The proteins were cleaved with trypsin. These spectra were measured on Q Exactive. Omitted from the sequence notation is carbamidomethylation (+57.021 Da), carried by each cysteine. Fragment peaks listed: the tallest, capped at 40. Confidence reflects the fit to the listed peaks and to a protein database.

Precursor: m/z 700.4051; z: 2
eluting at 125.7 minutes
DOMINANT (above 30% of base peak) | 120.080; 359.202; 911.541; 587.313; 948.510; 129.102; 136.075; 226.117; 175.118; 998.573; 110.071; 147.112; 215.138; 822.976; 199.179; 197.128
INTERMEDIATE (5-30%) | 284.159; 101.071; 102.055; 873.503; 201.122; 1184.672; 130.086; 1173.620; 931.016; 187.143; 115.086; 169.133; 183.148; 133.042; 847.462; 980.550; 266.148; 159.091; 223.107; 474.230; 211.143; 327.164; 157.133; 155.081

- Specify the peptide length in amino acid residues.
  Peptide length = 12 residues.

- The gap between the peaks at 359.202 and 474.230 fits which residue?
  Taking the difference yields 115.028, in agreement with aspartate (D), residue mass 115.027.

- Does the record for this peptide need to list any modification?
  None.

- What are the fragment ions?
  101.071 -> immonium Q | 120.080 -> immonium F | 175.118 -> y1+ | 199.179 -> a2+ | 327.164 -> int(PQT) | 359.202 -> y3+ | 474.230 -> y4+ | 587.313 -> y5+ | 847.462 -> y7+ | 948.510 -> y8+ | 1173.620 -> y10+

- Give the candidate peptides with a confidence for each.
  LLPQTFLLDPSR
Probability correct: 0.90

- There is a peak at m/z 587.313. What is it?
  That's y5+ at m/z 587.313, in other words the last 5 residues (LDPSR), charge 1+.

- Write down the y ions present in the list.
  y1, y3, y4, y5, y7, y8 and y10.

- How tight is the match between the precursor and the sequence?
  Compared with the calculated m/z (700.4008), the error amounts to +6.1 ppm.